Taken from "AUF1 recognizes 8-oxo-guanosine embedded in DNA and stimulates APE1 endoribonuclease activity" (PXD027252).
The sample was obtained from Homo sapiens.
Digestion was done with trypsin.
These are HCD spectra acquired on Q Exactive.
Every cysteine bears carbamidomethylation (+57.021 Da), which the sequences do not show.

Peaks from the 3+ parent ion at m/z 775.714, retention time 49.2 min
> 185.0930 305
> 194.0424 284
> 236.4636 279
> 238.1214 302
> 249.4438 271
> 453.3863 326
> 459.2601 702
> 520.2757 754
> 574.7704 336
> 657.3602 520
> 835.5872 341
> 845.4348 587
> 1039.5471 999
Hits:
* AQTSTDAPTSAPSAPPSTPTPSAGK [0.60]
Measured neutral mass: 2324.120 Da
Peak annotations:
m/z 185.09: int. PS
m/z 459.26: y5
m/z 520.28: y11(2+)
m/z 657.36: y7
m/z 845.43: y9
m/z 1039.55: y11